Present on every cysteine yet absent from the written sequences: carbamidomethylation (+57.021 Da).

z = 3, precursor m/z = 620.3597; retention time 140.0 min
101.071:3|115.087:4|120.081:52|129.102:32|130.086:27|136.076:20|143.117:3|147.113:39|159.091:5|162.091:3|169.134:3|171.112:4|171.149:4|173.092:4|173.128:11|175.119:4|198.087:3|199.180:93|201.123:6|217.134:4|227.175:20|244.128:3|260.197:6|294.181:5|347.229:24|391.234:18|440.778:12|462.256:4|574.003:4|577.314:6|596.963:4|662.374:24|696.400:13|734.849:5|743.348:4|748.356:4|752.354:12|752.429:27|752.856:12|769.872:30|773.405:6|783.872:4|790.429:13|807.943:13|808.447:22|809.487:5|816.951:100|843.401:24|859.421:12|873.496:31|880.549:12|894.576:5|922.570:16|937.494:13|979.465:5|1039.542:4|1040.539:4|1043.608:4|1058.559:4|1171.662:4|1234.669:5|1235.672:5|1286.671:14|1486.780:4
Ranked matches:
  LIELRPSLFQSLDSLK [very strong]
Theoretical neutral mass: 1858.0564 Da; Explained intensity: 68%; Bond coverage: 12 of 15; Neutral mass: 1858.057 Da
Explained peaks:
101.071  imm. Q
120.081  imm. F
129.102  y1-H2O+
130.086  y1-NH3+
147.113  y1+
173.128  internal SL-CO
199.180  a2+
201.123  internal SL
227.175  b2+
260.197  y2+
347.229  y3+
462.256  y4+
662.374  y6+
752.429  y13++
773.405  y7-NH3+
790.429  y7+
807.943  y14-H2O++
808.447  y14-H2O++ isotope
809.487  b7+
816.951  y14++
873.496  y15++
894.576  a8+
922.570  b8+
937.494  y8+
1234.669  y11+
1235.672  y11+ isotope

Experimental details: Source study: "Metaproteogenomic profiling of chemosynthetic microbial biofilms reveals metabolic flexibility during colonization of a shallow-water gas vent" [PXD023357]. Enzyme used for proteolysis: trypsin.